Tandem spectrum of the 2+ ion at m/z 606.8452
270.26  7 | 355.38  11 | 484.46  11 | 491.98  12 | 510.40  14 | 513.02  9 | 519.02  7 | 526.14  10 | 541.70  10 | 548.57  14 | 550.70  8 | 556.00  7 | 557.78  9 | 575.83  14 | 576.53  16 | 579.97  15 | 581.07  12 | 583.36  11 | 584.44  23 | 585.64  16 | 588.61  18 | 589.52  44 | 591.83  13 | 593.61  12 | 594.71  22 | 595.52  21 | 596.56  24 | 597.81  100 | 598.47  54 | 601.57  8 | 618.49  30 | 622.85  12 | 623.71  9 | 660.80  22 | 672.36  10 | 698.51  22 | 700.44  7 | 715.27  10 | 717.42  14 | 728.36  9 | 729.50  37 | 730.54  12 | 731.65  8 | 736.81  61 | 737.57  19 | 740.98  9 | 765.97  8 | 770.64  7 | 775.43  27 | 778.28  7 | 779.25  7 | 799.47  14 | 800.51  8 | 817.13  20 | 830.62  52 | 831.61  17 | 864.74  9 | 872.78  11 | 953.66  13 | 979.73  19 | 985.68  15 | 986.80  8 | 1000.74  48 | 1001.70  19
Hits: {"LVGLTGAPEDIK": 0.99}
PTMs: none
Elemental formula: C54H93N13O18
Monoisotopic mass: 1211.6762 Da
Mass error: -0.3 ppm
Matched intensity: 33%
Backbone bonds with an ion: 8 of 11
Stretches of unproven order: P8-D10, I11-K12
Fragment annotation:
601.57	y5
672.36	y6
729.50	y7
830.62	y8
1000.74	y10
550.70	y11 2+
270.26	b3
484.46	b5
953.66	b10
355.38	a4
584.44	y5-NH3 or a7
597.81	precursor-H2O 2+
730.54	y7 iso1
831.61	y8 iso1
1001.70	y10 iso1

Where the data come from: Organism of origin: Selaginella moellendorffii. Experimental condition: run type: fraction series; material: green tissue; extract: native protein extract, size exclusion chromatography; fraction: SEC fraction 05. Protease: trypsin. Spectra were acquired on Orbitrap Fusion Lumos. Fragment m/z values are accurate only to about 0.5.